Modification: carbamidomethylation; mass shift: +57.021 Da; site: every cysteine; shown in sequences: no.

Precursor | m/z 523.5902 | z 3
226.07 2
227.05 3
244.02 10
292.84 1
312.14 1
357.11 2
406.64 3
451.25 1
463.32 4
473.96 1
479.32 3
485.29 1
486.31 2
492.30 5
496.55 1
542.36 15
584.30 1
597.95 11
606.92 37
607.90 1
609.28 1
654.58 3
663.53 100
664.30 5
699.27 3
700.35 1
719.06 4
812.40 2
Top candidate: DQLESALIDHNGEK
Match confidence: 0.99
Alternatives: none in contention
Molecular formula: C65H105N19O26; Theoretical neutral mass: 1567.7478 Da; Explained intensity: 86%; Cleavages seen: 7 of 13; Protein's organism: Mesomycoplasma hyopneumoniae; Observed mass: 1567.749 Da
Assignments: 584.30 (y5), 699.27 (y6), 812.40 (y7), 406.64 (y7(2+)), 463.32 (y8(2+)), 542.36 (y10(2+)), 606.92 (y11(2+)), 663.53 (y12(2+)), 244.02 (b2), 357.11 (b3), 597.95 (y11-H2O(2+)), 226.07 (b2-H2O), 227.05 (b2-NH3), 700.35 (y6 13C)

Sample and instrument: Organisms in this study: Mesomycoplasma hyopneumoniae 232 and Mycoplasma feriruminatoris. Recorded for this sample: strain: 232; material: cells; medium: Hayflick medium without glucose with 0.5% sodium pyruvate; time: 48 h growth. Proteolysis was carried out with trypsin. How were the spectra acquired? On LTQ Orbitrap Velos, using CID. MS2 resolution: low (0.5 m/z tolerance).